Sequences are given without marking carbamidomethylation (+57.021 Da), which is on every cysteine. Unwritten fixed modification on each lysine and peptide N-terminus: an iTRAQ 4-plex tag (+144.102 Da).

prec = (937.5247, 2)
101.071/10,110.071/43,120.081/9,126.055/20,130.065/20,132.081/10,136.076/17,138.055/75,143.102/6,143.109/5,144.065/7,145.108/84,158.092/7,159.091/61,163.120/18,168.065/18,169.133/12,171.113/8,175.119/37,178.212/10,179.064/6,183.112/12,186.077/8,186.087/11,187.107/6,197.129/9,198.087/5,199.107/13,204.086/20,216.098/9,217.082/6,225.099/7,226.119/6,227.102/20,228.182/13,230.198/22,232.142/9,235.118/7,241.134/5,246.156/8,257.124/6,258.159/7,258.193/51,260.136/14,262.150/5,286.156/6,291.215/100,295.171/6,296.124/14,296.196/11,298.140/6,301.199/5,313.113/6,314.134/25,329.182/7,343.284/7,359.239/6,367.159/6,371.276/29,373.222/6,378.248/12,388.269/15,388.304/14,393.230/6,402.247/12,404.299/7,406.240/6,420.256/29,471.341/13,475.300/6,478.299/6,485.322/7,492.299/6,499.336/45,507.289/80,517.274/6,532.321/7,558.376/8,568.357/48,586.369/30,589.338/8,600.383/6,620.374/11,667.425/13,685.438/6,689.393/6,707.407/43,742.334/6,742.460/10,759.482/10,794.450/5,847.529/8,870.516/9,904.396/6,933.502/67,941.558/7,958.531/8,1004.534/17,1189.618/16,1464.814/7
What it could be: {"LLQSVGQAPESISEK": "confident, 99%"}
Modifications: only the fixed ones
Precursor mass error: -2.8 ppm
Share of listed intensity explained: 56%
Cleavages seen: 13 of 14
Protein: NEDD8-activating enzyme E1 regulatory subunit (Nae1, Q8VBW6)
Annotation:
101.071,Q immonium
145.108,cleaved tag
158.092,int. GQ-CO
186.087,int. GQ
187.107,int. SV
198.087,int. QS-H2O
199.107,int. PE-CO
216.098,int. QS
217.082,int. ES
227.102,int. PE
230.198,a1
257.124,int. GQA
258.193,b1
291.215,y1
296.124,int. PES-H2O
298.140,int. APE
314.134,int. PES
329.182,int. LQS
343.284,a2
371.276,b2
402.247,y2-H2O
420.256,y2
471.341,a3
499.336,b3
507.289,y3
558.376,a4
568.357,b4-H2O
586.369,b4
620.374,y4
667.425,b5-H2O
685.438,b5
689.393,y5-H2O
707.407,y5
742.460,b6
870.516,b7
933.502,y7
941.558,b8
1004.534,y8
1189.618,y10

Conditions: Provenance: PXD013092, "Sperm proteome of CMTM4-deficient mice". The sample comes from Mus musculus. Experimental condition: material: sperm; itraq mix: Cmtm4 knockout and wild type. Digestion of the proteins employed trypsin. The measurements were made on Q Exactive.